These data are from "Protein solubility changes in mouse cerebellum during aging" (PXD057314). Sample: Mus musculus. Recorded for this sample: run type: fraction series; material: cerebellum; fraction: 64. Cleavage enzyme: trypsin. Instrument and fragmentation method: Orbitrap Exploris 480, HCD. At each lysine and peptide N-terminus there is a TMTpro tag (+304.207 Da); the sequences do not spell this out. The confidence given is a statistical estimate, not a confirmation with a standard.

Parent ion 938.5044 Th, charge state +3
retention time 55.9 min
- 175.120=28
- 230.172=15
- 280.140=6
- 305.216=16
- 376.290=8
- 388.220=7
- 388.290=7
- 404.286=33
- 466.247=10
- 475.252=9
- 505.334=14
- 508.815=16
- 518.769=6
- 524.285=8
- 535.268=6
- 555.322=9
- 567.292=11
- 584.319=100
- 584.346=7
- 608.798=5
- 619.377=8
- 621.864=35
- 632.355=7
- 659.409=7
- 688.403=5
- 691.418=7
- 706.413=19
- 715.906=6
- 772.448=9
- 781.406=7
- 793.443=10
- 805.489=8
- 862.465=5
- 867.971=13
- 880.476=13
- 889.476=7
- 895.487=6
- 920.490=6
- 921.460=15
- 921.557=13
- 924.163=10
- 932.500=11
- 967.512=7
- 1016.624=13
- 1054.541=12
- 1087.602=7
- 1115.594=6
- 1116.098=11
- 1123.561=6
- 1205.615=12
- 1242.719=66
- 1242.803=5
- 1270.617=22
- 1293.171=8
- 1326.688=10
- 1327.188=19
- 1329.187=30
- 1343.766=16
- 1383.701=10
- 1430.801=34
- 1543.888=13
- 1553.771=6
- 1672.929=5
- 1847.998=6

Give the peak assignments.
175.120 y1
305.216 cleaved tag
376.290 a1
404.286 b1
505.334 b2
508.815 y6^2
567.292 y5-17
584.319 y5
619.377 b4
621.864 y8^2
659.409 internal PEK
688.403 b5-18
706.413 b5
715.906 y10^2
772.448 y11^2
793.443 b6
862.465 b7-18
880.476 b7
932.500 precursor-18^3
967.512 b8
1016.624 y6
1054.541 b9
1115.594 b17^2
1116.098 b17^2 iso1
1123.561 b10-18
1205.615 y21^2
1242.719 y8
1270.617 b11
1343.766 y9
1383.701 b12
1430.801 y10
1543.888 y11
1553.771 b14-18
1672.929 y12

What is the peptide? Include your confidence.
* VTGGSSSSSSELSTPEKPPSQR | secure, 99%

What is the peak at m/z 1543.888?
The ion y11 gives the peak at m/z 1543.888; it corresponds to the last 11 residues (LSTPEKPPSQR), charge 1+.